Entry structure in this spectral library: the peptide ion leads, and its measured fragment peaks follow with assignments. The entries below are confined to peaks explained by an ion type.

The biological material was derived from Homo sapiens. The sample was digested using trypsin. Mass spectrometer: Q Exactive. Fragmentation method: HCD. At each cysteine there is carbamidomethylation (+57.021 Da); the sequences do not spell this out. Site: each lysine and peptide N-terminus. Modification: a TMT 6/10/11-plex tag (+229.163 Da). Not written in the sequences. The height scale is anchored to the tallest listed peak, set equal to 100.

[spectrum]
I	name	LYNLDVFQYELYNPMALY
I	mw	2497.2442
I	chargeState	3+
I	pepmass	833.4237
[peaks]
peak 101.071 / 14 (imm. Q)
peak 102.055 / 4 (imm. E)
peak 104.053 / 5 (imm. M)
peak 120.080 / 74 (imm. F)
peak 136.075 / 61 (imm. Y)
peak 157.133 / 10 (int. AL-CO)
peak 182.080 / 17 (y1)
peak 185.127 / 6 (int. AL)
peak 201.105 / 11 (int. PM-CO)
peak 212.101 / 3 (int. NP)
peak 229.099 / 16 (int. PM)
peak 229.117 / 4 (int. LD)
peak 230.168 / 14 (tag ion)
peak 265.116 / 3 (int. YE-CO)
peak 276.132 / 21 (int. FQ)
peak 278.112 / 10 (int. YN)
peak 293.111 / 9 (int. YE)
peak 295.163 / 10 (y2)
peak 300.136 / 18 (int. PMA)
peak 315.257 / 5 (a1)
peak 343.141 / 3 (int. NPM)
peak 343.252 / 12 (b1)
peak 391.194 / 3 (int. YNL)
peak 403.157 / 4 (int. QYE-H2O)
peak 406.195 / 3 (int. YEL)
peak 413.219 / 5 (int. PMAL)
peak 414.177 / 4 (int. NPMA)
peak 421.168 / 4 (int. QYE)
peak 506.315 / 9 (b2)
peak 620.357 / 25 (b3)
peak 733.440 / 11 (b4)
peak 848.466 / 100 (b5)
peak 919.537 / 5 (a6)
peak 947.534 / 54 (b6)
peak 1066.602 / 3 (a7)
peak 1094.601 / 22 (b7)
peak 1222.658 / 14 (b8)
peak 1514.763 / 4 (b10)
How sure: very strong